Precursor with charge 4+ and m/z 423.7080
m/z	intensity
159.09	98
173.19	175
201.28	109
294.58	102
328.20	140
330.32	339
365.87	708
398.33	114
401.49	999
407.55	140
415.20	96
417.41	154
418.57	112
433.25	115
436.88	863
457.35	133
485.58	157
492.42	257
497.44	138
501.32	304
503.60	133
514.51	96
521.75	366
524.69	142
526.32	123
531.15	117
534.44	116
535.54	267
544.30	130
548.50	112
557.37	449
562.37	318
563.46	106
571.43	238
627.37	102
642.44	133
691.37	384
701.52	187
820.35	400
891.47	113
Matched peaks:
330.32  y6(2+)
365.87  y7(2+)
401.49  y8(2+)
433.25  b3
436.88  y9(2+)
492.42  y10-18(2+)
501.32  y10(2+)
531.15  y4
562.37  b4
563.46  b4 13C
571.43  y5-17
642.44  y6-17
691.37  b5
820.35  b6
891.47  b7
Leading candidate: FREEEEAAAAGERAR, probability 0.99
Mods: none
Cleavages seen: 8 of 14
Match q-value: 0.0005
Protein: Cilia- and flagella-associated protein 418 (CFAP418, A0A6J0SXG2)
Taxon: Pogona vitticeps
Precursor neutral mass: 1690.803 Da

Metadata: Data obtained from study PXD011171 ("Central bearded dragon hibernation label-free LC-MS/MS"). Taxon: Pogona vitticeps. The protein sample was treated with trypsin for digestion. Instrument = Orbitrap Fusion Lumos. Fragment masses are of low resolution, good to about 0.5 m/z.